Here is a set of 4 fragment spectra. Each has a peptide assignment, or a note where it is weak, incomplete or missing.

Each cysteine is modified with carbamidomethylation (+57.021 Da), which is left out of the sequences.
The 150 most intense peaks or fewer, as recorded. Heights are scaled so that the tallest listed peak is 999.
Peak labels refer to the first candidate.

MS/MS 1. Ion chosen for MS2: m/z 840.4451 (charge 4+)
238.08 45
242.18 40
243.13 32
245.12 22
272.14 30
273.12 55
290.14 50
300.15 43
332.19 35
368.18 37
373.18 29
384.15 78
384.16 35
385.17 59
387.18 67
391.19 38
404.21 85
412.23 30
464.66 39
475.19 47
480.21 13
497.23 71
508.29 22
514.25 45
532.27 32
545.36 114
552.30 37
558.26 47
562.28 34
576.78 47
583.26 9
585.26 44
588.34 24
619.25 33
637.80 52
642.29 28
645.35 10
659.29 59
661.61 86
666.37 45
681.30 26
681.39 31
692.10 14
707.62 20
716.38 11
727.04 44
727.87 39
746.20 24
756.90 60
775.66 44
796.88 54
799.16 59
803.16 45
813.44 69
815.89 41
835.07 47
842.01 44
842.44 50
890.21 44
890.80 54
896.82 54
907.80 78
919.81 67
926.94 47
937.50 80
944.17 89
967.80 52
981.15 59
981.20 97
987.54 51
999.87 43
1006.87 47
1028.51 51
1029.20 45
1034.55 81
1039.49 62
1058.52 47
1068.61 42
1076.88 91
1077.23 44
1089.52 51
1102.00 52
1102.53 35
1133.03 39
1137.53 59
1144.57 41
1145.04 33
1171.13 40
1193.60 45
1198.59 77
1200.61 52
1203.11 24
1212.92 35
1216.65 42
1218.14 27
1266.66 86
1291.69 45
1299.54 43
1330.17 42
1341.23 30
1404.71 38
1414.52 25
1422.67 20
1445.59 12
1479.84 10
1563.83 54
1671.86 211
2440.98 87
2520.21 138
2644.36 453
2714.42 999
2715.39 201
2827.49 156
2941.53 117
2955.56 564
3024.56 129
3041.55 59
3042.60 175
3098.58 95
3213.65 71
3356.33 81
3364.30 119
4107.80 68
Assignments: y2-NH3 (243.13), y3-NH3 (300.15), y4-NH3 (387.18), y4 (404.21), y5-H2O (514.25), y5 (532.27), b5-H2O (545.36), y6 (645.35), b13-H2O^2 (716.38), y15^2 (842.44), y10 (1089.52), b24 (2714.42), b25 (2827.49), b26 (2955.56), b27-H2O (3024.56), b27 (3042.60)
Top hit: IALKHGFSETDIHILKHDLTCVNALQSGQI
ID confidence: 60%
Next best: none
Observed mass: 3357.751 Da

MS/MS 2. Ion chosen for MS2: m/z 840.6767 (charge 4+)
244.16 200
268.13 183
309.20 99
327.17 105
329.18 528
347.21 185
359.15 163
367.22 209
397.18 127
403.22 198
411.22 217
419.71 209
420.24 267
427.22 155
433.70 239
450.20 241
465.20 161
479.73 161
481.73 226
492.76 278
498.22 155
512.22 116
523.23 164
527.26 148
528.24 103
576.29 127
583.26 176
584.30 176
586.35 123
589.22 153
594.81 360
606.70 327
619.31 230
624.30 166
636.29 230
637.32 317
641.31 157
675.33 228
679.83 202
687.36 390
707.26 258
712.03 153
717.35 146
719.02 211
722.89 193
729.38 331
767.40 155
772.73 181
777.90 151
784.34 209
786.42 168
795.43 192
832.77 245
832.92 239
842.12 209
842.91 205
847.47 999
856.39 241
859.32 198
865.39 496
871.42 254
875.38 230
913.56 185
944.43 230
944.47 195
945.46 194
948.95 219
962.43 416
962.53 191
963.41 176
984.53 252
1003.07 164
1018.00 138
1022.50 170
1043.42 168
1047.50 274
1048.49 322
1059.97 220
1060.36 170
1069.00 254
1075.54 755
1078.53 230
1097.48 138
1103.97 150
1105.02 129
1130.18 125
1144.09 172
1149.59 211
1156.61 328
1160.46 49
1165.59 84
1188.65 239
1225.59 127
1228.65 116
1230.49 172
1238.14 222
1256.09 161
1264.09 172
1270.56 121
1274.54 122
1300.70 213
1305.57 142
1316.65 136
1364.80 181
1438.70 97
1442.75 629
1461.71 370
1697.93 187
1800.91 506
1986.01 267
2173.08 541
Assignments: b4 (329.18), b9^2 (481.73), y8^2 (492.76), b11^2 (594.81), y5-H2O (619.31), y5 (637.32), b13^2 (687.36), y7 (847.47), b8 (865.39), b9-H2O (944.43), y18^2 (944.47), b9 (962.43), y8 (984.53), y20^2 (1022.50), b10 (1075.54), y10 (1156.61), b12 (1316.65), y14 (1442.75), y17 (1800.91)
Top hit: TVGADHHFPIIQGVSTEQGSAAATHPLFSLDR
ID confidence: 90%
Next best: none
Protein match: 85/88 kDa calcium-independent phospholipase A2 (Pla2g6, P97819)
Position in protein: 408-439
Observed mass: 3358.678 Da
Order not fixed by the main ion series: T1-A4, D5-F8, T16-Q18, G19-A22, A23-T24, P26-L27, F28-R32

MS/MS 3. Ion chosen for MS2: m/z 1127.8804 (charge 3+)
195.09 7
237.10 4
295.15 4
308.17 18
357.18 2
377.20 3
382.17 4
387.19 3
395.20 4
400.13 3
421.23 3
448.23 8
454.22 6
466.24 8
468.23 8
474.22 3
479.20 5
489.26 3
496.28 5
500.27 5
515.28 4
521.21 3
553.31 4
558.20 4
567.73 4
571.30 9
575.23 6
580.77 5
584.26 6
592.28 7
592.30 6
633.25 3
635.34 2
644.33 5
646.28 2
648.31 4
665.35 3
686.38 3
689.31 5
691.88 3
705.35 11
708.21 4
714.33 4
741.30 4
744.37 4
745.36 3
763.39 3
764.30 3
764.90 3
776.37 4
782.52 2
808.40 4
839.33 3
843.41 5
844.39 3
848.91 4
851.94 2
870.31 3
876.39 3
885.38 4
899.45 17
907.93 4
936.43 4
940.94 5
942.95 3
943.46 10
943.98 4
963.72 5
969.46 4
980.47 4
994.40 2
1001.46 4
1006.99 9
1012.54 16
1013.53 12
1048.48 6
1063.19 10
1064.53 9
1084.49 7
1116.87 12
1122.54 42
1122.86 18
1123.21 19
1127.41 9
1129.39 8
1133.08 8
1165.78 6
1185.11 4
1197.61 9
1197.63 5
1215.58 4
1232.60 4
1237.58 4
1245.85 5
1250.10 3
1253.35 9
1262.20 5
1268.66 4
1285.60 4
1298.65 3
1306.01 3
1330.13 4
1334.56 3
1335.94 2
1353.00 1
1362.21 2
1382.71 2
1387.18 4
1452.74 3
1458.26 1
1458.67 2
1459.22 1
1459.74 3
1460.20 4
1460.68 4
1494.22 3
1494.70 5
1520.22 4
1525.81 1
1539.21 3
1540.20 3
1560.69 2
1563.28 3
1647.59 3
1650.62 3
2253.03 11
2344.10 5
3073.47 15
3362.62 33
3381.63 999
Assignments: b2 (195.09), b3 (308.17), b4 (395.20), b5-H2O (448.23), b5 (466.24), y4 (479.20), y5 (592.28), y15^2 (763.39), b17-NH3^2 (776.37), y16^2 (843.41), b19^2 (848.91), y8 (899.45), b10-NH3 (936.43), y19^2 (942.95), y20-H2O^2 (969.46), y21^2 (1006.99), y9 (1012.54), y9 13C (1013.53), b23-H2O^2 (1048.48), y33^3 (1063.19), b11 (1084.49), y11 (1197.61), y12 (1268.66), b29-H2O^2 (1330.13), b30-NH3^2 (1387.18), y30^2 (1458.67), y31^2 (1494.22), y15 (1525.81), prec (3381.63)
Top hit: GHISAGSNQTMVVSGAAGACGSLAGQIGHLLGCSR
ID confidence: 60%
Next best: none
Observed mass: 3380.619 Da

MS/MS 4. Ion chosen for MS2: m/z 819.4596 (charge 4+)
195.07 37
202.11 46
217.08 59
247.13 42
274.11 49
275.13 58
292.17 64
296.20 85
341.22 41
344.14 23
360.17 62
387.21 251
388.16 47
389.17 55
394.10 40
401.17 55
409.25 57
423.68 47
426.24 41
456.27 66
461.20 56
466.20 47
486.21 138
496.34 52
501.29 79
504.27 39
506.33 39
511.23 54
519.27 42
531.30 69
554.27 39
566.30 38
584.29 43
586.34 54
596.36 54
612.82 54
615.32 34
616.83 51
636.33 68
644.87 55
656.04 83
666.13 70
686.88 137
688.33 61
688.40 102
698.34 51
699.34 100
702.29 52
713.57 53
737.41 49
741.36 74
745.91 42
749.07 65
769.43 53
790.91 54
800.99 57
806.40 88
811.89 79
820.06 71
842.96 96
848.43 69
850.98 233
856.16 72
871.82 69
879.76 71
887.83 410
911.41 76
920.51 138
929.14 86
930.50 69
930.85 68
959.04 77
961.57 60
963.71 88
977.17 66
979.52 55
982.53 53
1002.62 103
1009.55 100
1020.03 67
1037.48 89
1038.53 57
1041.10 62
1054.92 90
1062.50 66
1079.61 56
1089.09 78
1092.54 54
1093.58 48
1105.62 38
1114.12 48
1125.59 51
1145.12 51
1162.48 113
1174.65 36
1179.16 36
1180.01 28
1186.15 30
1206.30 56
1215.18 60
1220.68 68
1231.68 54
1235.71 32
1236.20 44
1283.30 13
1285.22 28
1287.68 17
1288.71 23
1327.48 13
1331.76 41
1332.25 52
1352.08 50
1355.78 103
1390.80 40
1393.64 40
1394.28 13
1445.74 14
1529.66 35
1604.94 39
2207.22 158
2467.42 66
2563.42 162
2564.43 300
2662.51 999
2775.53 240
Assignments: b3 (387.21), y24^3 (887.83), y20 (2207.22), y23 (2564.43), y25 (2775.53)
Top hit: LLCINPPLFEIHQVLLSPTQHHVALIGSK
ID confidence: 90%
Next best: none
Observed mass: 3273.809 Da
Order not fixed by the main ion series: L1-C3, P7-F9, E10-K29

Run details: The sample under study is from Mus musculus. The proteins had been digested by trypsin. The instrument in this experiment was timsTOF Pro. Charge deconvolution was applied to those fragments whose charge was readable.